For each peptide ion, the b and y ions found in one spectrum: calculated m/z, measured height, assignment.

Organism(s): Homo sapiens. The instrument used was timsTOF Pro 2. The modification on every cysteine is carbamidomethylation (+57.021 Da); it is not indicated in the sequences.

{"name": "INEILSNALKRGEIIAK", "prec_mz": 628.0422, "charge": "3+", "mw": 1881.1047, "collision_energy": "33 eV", "peak_mz": [1412.858,1299.774,1098.699,1027.662,885.018,827.996,786.483,719.904,706.933,650.391,606.875,549.853,393.745,357.177,331.234], "int": [22,22,44,27,59,45,47,10,52,31,41,47,48,100,27], "ion": ["y13","y12","y10","y9","y16(2+)","y15(2+)","y7","b13(2+)","y13(2+)","y12(2+)","y11(2+)","y10(2+)","y7(2+)","b3","y3"]}

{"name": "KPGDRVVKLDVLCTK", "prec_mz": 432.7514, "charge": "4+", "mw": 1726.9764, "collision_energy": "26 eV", "peak_mz": [751.922,735.371,620.344,521.275,497.314,408.191,376.724], "int": [57,74,44,100,24,67,85], "ion": ["y13(2+)","y6","y5","y4","b9(2+)","y3","b7(2+)"]}

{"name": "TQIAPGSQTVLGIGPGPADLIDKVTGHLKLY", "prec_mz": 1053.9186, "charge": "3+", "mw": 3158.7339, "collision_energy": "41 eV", "peak_mz": [1465.821,1409.279,1373.760,1325.234,1323.727,1312.706,1296.723,1266.705,1253.207,1189.178,1089.120,1058.636,1032.578,983.516,757.932,655.341,587.335,511.287,414.235,343.198,230.114], "int": [36,18,59,21,18,48,20,8,39,42,23,25,69,17,9,20,41,32,28,100,21], "ion": ["y29(2+)","y28(2+)","y27(2+)","y26(2+)","b14","b27(2+)","y25(2+)","b13","y24(2+)","y23(2+)","y21(2+)","y9","y20(2+)","b10","y13(2+)","b7","y10(2+)","b5","b4","b3","b2"]}

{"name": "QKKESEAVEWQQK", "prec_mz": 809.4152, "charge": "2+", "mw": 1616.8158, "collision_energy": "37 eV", "peak_mz": [1361.670,1215.600,801.410,718.352,601.330], "int": [62,53,100,36,36], "ion": ["y11","b10","b7","y5","b5"]}

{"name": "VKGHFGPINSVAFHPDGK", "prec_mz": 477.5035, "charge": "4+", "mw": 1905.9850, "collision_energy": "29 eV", "peak_mz": [957.479,870.447,836.478,771.378,700.341,626.341,569.319,553.273,536.265,479.243,422.251,418.742,416.214,386.193,319.161,277.140], "int": [15,6,19,22,14,21,19,14,16,27,14,16,100,51,23,32], "ion": ["y9","y8","b8","y7","y6","b6","b5","y5","y10(2+)","y9(2+)","b4","b8(2+)","y4","y7(2+)","y3","y5(2+)"]}

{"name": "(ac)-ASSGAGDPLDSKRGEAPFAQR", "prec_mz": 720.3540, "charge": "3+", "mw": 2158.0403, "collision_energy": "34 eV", "peak_mz": [1023.504,979.988,936.472,907.961,872.442,843.932,786.418,737.892,735.845,689.373,681.350,623.836,618.336,588.226,516.273,473.199,416.178,345.140], "int": [18,51,39,19,39,37,72,18,39,45,9,46,22,22,27,52,11,100], "ion": ["y20(2+)","y19(2+)","y18(2+)","y17(2+)","y16(2+)","y15(2+)","y14(2+)","y13(2+)","b15(2+)","y6","y12(2+)","y11(2+)","y5","b7","y9(2+)","b6","b5","b4"]}

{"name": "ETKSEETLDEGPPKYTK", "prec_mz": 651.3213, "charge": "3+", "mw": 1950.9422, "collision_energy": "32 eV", "peak_mz": [1219.532,919.488,790.446,733.424,636.372,574.303,517.761], "int": [26,16,85,57,100,79,79], "ion": ["b11","y8","y7","y6","y5","y10(2+)","y9(2+)"]}

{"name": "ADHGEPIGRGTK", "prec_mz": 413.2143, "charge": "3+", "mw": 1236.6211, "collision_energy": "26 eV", "peak_mz": [728.441,631.389,546.265,526.286,518.305,510.194,457.756,381.152,364.724,324.130,255.601], "int": [18,62,19,48,56,38,46,25,100,11,27], "ion": ["y7","y6","b11(2+)","y10(2+)","y5","b5","y9(2+)","b4","y7(2+)","b3","b5(2+)"]}

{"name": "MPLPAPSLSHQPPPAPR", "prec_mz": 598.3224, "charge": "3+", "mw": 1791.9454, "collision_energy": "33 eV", "peak_mz": [986.517,762.426,761.398,726.391,642.346,634.367,440.262,342.185,272.172], "int": [19,80,78,48,43,100,19,26,96], "ion": ["y9","y7","b15(2+)","y14(2+)","y12(2+)","y6","y4","b3","y2"]}